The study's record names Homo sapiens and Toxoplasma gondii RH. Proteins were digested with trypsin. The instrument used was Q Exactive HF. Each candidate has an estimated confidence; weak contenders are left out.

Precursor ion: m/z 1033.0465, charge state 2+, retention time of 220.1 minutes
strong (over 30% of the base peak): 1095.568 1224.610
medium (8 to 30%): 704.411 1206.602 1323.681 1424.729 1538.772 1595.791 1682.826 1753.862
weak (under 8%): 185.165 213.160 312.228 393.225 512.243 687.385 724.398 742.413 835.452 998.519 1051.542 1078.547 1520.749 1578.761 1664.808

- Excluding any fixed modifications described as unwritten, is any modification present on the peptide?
  Negative.

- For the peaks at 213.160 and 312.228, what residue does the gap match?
  The gap equals 99.068 and corresponds to valine (V), which has a residue mass of 99.068.

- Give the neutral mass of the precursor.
  Neutral mass = 2 × (m/z − 1.00728) = 2064.078 Da.

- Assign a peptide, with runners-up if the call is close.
  LVVASGNTVEPYMPTLFAR
Probability correct: 99%
Other contenders: none

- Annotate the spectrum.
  [(393.225, "y(3)"), (704.411, "y(6)"), (835.452, "y(7)"), (998.519, "y(8)"), (1095.568, "y(9)"), (1224.610, "y(10)"), (1323.681, "y(11)"), (1424.729, "y(12)"), (1538.772, "y(13)"), (1595.791, "y(14)"), (1682.826, "y(15)"), (1753.862, "y(16)"), (213.160, "b(2)"), (312.228, "b(3)"), (742.413, "b(8)"), (687.385, "y(6)-NH3"), (1078.547, "y(9)-NH3"), (1206.602, "y(10)-H2O"), (1520.749, "y(13)-H2O"), (1578.761, "y(14)-NH3"), (1664.808, "y(15)-H2O"), (724.398, "b(8)-H2O"), (185.165, "a(2)")]

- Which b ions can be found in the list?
  b2, b3 and b8.

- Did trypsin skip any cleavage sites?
  Zero.

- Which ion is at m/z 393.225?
  The peak at m/z 393.225 is y(3): the last 3 residues (FAR), charge 1+.

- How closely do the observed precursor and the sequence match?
  The error is +3.4 ppm, given a calculated m/z of 1033.0430.